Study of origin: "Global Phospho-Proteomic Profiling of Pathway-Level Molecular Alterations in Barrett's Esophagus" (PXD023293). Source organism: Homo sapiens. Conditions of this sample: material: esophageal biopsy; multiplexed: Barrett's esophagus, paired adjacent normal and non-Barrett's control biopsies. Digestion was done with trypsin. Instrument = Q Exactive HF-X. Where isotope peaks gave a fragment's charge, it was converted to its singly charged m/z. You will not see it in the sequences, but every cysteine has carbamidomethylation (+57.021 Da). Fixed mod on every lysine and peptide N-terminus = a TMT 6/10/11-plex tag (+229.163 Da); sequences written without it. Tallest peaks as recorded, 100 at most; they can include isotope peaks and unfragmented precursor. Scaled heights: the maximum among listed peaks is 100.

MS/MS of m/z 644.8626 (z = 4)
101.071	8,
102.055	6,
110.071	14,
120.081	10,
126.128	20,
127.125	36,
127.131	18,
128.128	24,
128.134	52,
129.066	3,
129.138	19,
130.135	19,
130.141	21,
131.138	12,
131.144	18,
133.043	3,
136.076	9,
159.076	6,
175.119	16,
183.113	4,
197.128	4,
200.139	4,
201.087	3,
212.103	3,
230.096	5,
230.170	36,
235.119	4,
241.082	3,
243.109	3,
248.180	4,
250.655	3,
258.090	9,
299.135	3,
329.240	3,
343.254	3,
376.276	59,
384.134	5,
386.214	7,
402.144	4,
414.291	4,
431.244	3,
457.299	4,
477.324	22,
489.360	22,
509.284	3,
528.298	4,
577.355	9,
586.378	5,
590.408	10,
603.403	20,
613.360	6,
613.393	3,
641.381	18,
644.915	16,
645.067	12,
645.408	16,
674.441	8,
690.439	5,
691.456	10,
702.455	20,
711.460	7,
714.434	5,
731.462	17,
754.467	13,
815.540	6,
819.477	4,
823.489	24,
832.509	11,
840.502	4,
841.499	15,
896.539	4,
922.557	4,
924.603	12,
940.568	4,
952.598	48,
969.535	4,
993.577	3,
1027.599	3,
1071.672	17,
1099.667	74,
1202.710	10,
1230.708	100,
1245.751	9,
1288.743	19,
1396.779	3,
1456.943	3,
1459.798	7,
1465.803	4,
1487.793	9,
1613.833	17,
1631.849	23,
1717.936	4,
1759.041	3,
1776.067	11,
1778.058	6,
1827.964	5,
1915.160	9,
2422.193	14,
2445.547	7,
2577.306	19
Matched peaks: 376.28 y1 +K, 489.36 y2 +I, 603.40 y3 +N, 674.44 y4 +A, 731.46 y5 +G, 832.51 y6 +T, 702.46 b2 +KD, 815.54 b3 +I, 952.60 b4 +H, 1099.67 b5 +F, 1230.71 b6 +M, 1487.79 b8 +PC, 1631.85 b10 +SG, 586.38 y3-NH3, 714.43 y5-NH3, 1613.83 b10-H2O, 1827.96 b12-H2O, 924.60 a4, 1071.67 a5, 1202.71 a6, 1459.80 a8, 101.07 internal GA-CO, 129.07 internal GA, 159.08 internal TG, 230.10 internal PC-CO, 243.11 internal GAN, 258.09 internal PC, 402.14 internal PCSG, 110.07 Imm-H, 120.08 Imm-F, 133.04 Imm-C(cam), 230.17 cleaved tag, 126.13 tag reporter, 127.13 tag reporter, 127.13 tag reporter, 128.13 tag reporter, 128.13 tag reporter, 129.14 tag reporter, 130.14 tag reporter, 130.14 tag reporter, 131.14 tag reporter, 131.14 tag reporter
Potential peptides:
* KDIHFMPCSGLTGANIK - 0.50
* KDIHFMPCSGLTGANLK - 0.50
The sequence fits with Ile and with Leu.
Observed mass: 2575.421 Da